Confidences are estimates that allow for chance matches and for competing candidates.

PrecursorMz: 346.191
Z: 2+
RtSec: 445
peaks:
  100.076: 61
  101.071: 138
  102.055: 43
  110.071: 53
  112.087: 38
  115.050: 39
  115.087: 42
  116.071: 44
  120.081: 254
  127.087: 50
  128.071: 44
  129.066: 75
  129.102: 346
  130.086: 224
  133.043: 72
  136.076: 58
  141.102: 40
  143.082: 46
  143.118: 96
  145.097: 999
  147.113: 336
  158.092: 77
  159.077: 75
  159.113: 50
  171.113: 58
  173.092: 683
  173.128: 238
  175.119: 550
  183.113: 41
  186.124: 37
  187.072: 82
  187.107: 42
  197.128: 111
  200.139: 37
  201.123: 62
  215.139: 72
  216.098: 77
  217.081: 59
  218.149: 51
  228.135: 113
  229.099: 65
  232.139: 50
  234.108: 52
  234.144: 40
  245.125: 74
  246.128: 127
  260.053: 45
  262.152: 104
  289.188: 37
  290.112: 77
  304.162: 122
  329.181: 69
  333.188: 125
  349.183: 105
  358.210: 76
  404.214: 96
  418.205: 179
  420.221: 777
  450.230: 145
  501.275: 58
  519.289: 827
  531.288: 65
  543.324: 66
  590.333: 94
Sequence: TAVSASR 99%
Modified residues: none
Theoretical neutral mass: 690.3661 Da
Protein match: Double-strand break repair protein MRE11 (MRE11, P49959)
Protein positions: 610-616
Neutral mass: 690.367 Da
Order not shown by the fragments: T1-A2
Peak assignments: imm R-NH3 (112.087), AV-CO internal (143.118), a2 (145.097), y1-NH3 (158.092), SA internal (159.077), VS-CO internal (159.113), AV internal (171.113), b2 (173.092), y1 (175.119), VS internal (187.107), y2-NH3 (245.125), y2 (262.152), AVSA internal (329.181), y3 (333.188), y4 (420.221), y5-H2O (501.275), y5 (519.289)

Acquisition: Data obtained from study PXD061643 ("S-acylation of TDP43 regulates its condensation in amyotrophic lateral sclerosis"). Species: Homo sapiens. Recorded for this sample: strain: SH-SY5Y; material: cells; genotype: TurboID-TDP43 wild type; extract: streptavidin pull-down. The sample was digested using trypsin. Measured on Q Exactive (HCD).